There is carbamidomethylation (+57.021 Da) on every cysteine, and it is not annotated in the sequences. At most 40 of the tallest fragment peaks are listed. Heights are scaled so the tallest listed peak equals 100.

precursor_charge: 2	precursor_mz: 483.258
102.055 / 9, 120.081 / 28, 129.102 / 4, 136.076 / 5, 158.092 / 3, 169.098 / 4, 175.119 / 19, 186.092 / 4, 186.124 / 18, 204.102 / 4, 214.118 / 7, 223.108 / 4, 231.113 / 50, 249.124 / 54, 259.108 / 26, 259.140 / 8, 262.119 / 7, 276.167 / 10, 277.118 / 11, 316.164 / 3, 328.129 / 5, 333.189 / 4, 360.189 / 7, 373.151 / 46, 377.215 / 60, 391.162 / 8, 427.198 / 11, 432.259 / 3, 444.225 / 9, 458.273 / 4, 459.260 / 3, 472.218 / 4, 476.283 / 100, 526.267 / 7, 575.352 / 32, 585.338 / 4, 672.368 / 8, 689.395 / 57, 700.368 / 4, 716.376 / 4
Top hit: EFNVVTTR 99%
Calculated mass: 964.4978 Da | Matched intensity: 81% | Backbone bonds with an ion: 6 of 7 | Measured neutral mass: 964.501 Da | Specificity: one end was not made by the enzyme
Peaks accounted for:
476.283,y4
377.215,y3
689.395,y6
249.124,a2
373.151,b3-H2O
575.352,y5
120.081,Imm-F
259.108,b2-H2O
175.119,y1
186.124,internal-NV-CO
277.118,b2
276.167,y2
102.055,a1
391.162,b3
672.368,y6-NH3
259.140,y2-NH3
262.119,internal-FN
214.118,internal-NV
360.189,y3-NH3
472.218,b4-H2O
458.273,y4-H2O
459.260,y4-NH3
158.092,y1-NH3

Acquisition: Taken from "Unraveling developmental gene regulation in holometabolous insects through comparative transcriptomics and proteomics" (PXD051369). Material from Bombyx mori was analysed. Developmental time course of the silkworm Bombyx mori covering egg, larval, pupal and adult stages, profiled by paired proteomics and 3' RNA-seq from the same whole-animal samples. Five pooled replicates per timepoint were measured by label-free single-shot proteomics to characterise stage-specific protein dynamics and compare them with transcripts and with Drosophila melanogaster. The sample: material: whole animal; time: egg, freshly laid (white); stage: egg. The sample was digested using trypsin. Instrument = Orbitrap Exploris 480; fragmentation = HCD.